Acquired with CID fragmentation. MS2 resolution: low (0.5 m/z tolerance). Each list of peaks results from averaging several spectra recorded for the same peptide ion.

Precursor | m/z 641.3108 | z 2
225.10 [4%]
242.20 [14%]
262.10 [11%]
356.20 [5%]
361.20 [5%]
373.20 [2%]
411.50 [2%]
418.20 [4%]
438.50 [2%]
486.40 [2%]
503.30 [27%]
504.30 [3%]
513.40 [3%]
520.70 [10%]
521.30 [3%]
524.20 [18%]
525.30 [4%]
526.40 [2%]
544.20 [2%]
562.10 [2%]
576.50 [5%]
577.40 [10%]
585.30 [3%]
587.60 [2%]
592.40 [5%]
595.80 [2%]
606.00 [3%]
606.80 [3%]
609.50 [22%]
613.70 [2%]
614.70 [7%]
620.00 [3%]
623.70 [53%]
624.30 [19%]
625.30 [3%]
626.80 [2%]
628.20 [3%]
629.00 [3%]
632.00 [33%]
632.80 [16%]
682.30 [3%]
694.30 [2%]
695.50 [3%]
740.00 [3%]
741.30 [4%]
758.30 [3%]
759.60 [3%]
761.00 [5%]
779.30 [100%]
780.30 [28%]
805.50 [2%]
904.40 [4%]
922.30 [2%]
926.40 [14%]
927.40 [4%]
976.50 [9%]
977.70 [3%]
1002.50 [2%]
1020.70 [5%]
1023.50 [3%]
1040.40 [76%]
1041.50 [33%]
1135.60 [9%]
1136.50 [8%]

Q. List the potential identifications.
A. LQNM(ox)PGTYVDK - 99%

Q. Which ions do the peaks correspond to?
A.
225.10  b2-NH3
242.20  b2
262.10  y2
356.20  b3
361.20  y3
503.30  b4
504.30  b4 13C
520.70  y9 2+
524.20  y4
525.30  y4 13C
632.00  precursor-H2O 2+
682.30  y6
741.30  b7-NH3
758.30  b7
779.30  y7
780.30  y7 13C
904.40  b8-NH3
926.40  y8
927.40  y8 13C
1002.50  b9-H2O
1023.50  y9-NH3
1040.40  y9
1041.50  y9 13C
1135.60  b10

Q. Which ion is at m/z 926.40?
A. You are looking at y8 at m/z 926.40, which corresponds to the last 8 residues (MPGTYVDK), charge 1+.